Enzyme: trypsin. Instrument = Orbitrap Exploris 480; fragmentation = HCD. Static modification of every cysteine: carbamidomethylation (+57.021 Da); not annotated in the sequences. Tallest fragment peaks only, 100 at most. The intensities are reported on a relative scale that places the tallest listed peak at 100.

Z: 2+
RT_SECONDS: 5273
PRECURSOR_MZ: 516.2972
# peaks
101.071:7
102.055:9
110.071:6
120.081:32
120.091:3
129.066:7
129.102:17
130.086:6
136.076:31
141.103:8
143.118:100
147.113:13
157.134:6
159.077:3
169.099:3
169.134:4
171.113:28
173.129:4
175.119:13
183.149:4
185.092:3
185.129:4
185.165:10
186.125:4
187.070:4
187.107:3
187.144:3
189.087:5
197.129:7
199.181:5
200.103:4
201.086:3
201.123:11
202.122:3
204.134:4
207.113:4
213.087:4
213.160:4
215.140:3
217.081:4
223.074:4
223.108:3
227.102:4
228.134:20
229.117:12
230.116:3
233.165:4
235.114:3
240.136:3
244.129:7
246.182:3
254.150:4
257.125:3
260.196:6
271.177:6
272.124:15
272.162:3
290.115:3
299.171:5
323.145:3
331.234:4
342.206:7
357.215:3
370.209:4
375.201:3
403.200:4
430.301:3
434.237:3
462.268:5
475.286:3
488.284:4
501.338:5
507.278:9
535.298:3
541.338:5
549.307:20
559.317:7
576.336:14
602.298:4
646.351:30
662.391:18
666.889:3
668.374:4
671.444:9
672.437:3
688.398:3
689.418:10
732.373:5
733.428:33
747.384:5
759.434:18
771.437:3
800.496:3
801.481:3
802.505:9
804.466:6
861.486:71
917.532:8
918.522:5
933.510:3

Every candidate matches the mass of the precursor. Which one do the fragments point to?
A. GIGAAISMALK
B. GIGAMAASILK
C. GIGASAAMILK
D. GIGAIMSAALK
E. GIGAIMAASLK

Candidate A. Totals of matched b and y ions: 12 for A, 8 for B, 8 for C, 9 for D and 8 for E.

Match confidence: 0.99
Interpreted peaks:
y1-H2O 129.10
y1-NH3 130.09
a2 143.12
y1 147.11
b2 171.11
int(GAA) 200.10
b3 228.13
int(AIS-H2O) 254.15
y2 260.20
a4 271.18
int(AIS) 272.16
int(SMA) 290.12
b4 299.17
y3 331.23
b5 370.21
int(AISM) 403.20
y5 549.31
y6 662.39
y7 733.43
y8 804.47
y9 861.49
Probably mixed in: IDIITGTLGK/2 at m/z 515.81, with y2 204.13, b2 229.12, y5 475.29, y6 576.34, y7 689.42, y8 802.51, y9 917.53